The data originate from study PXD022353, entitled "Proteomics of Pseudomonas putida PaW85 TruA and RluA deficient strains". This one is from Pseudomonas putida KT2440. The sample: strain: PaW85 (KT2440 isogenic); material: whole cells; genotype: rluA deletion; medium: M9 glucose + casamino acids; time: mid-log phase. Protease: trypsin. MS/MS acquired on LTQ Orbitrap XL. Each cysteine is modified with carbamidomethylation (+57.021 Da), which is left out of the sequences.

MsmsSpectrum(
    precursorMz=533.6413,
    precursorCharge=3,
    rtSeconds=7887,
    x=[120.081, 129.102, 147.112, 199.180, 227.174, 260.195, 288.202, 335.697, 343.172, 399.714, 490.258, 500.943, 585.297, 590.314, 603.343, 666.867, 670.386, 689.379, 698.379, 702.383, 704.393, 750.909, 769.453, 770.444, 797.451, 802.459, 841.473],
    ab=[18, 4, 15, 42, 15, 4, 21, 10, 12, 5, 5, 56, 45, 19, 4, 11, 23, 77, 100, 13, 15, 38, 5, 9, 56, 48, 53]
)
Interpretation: IREEGIVLSDQVLK
Confidence: 0.90
Mods: none
Chemical formula: C70H123N19O23
Calculated monoisotopic mass: 1597.9039 Da
Error: -1.2 ppm
Matched intensity: 52%
Cleavages seen: 6 of 13
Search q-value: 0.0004
Organism: Pseudomonas putida
Neutral mass: 1597.902 Da
Order not fixed by the main ion series: I1-G5, S9-V12
Ions assigned:
mz,ion
147.11,y1
260.20,y2
689.38,y6
802.46,y7
585.30,b5
698.38,b6
797.45,b7
129.10,y1-H2O
670.39,a6
769.45,a7